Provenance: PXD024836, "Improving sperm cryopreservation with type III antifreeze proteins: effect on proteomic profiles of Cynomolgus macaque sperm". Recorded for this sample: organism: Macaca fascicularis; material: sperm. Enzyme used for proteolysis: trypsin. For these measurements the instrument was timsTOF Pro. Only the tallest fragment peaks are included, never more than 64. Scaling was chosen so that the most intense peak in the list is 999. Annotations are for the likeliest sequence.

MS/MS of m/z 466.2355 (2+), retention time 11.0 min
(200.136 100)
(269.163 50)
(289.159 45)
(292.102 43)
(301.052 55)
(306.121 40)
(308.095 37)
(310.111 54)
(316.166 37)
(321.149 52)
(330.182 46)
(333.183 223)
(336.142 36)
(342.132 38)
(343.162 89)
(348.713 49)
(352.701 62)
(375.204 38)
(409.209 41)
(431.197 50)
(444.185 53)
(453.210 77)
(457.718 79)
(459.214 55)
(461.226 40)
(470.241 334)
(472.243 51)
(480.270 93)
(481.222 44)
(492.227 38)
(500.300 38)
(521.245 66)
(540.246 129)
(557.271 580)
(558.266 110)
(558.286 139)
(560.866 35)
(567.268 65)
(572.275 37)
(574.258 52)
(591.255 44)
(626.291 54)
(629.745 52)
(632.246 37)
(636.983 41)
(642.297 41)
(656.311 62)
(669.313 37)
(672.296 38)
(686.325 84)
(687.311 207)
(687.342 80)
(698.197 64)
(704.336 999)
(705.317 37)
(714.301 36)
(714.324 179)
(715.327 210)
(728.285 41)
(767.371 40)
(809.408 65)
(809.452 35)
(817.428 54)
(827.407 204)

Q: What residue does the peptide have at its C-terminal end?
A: Arginine [R].

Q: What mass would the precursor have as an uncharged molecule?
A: Result 930.456 Da; calc: (m/z − 1.00728) × 2.

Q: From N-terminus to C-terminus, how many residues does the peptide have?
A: 8 residues long.

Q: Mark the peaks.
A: 200.14 a2 | 333.18 y3 | 375.20 b3 | 409.21 y7++ | 453.21 y4-NH3 | 457.72 prec-NH3++ | 470.24 y4 | 540.25 y5-NH3 | 557.27 y5 | 656.31 b6 | 686.33 y6-H2O | 687.31 y6-NH3 | 704.34 y6 | 817.43 y7

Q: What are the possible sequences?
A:
1. NLFSHGTR (99%)

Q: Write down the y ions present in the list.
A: y3, y4, y5, y6 and y7.

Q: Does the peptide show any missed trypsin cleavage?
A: No, none.

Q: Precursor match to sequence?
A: Against the calculated m/z of 466.2409, the error is -11.5 ppm.